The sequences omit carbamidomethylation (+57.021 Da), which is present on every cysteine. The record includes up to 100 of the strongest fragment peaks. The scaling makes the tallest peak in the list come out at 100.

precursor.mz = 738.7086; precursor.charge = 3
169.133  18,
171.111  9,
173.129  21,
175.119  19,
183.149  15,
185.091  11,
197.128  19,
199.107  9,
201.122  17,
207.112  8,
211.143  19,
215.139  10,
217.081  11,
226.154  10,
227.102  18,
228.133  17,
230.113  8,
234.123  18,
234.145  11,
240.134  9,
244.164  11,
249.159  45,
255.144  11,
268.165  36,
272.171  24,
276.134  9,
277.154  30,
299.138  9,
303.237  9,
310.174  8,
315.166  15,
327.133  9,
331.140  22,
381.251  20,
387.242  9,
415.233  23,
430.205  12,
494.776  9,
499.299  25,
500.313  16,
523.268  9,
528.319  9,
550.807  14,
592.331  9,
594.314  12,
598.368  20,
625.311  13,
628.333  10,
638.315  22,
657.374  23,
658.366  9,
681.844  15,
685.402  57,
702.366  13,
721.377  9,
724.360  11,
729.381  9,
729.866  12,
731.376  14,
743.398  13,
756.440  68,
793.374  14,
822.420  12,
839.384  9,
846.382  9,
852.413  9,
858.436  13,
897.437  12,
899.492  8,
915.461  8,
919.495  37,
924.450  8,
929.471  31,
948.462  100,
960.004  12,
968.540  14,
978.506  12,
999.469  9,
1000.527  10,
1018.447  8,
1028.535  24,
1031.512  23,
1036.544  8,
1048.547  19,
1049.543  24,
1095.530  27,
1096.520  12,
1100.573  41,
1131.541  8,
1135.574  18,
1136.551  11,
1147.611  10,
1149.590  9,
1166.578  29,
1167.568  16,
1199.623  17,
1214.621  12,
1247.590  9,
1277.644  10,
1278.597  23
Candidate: QPAPKPEPSFSEYASVQVPR (0.90)
Modifications: none | Chemical formula: C100H152N26O31 | Precursor mass error: -3.5 ppm | Species: Homo sapiens | Precursor neutral mass: 2213.104 Da
Peaks accounted for:
756.440 y7
685.402 y6
919.495 y8
1166.578 b11
499.299 y4
1049.543 y9 iso1
272.171 y2
1278.597 b12-NH3
1031.512 y9-NH3
598.368 y5
175.119 y1
1048.547 y9
1135.574 y10
315.166 int. SVQ
731.376 b7-NH3
255.144 y2-NH3
915.461 b9-NH3
Looks chimeric with: IPVAFPSGDASSLSK (2+, m/z 738.39): b2 211.143, y2 234.145, b4 381.251, b5 528.319, y6 592.331, y10 948.462, y11 1095.530

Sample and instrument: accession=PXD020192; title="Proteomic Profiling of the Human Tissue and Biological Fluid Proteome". Sampled organism(s): Homo sapiens. Sample details: material: medulla oblongata; clinical group: normal. Digestion protease: trypsin. MS/MS on Q Exactive HF, fragmentation by HCD.